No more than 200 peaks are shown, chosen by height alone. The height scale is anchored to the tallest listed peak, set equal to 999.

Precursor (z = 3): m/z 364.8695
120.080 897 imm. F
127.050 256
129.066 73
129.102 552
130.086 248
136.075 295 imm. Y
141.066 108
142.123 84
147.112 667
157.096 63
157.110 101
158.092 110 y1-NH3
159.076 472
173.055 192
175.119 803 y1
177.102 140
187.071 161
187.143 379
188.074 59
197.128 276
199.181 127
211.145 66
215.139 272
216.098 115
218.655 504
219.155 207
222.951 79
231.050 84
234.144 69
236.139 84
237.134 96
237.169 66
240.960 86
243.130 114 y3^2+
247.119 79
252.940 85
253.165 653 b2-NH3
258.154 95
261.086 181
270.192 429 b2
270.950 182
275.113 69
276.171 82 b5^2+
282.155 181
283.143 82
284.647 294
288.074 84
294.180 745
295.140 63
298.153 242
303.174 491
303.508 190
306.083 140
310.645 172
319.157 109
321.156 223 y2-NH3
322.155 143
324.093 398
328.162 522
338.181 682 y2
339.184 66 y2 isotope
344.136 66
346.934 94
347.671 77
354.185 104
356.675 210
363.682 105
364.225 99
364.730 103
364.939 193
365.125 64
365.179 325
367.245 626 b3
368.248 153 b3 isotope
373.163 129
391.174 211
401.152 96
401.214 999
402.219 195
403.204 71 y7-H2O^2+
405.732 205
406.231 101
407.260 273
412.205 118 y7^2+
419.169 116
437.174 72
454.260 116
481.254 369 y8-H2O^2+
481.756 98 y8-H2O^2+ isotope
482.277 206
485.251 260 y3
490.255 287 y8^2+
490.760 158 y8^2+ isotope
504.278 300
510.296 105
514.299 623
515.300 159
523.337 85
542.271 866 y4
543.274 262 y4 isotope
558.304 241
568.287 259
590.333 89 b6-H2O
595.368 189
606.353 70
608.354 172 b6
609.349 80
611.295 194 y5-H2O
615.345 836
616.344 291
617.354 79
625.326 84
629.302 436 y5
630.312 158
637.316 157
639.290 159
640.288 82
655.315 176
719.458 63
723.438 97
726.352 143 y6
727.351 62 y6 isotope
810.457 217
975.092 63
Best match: LRPPSGFYR, 99%
Modifications: none; Precursor error: -0.9 ppm; Intensity explained: 31%; Protein: Fibrinogen like 1B (fgl1b, A0A8C4H572); Protein's organism: Dicentrarchus labrax; Measured neutral mass: 1091.587 Da; Residues the ladder does not order: none

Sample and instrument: Sample species: Dicentrarchus labrax. Sample details: material: blood serum. Protease: trypsin. Analysis was carried out on Orbitrap Exploris 480.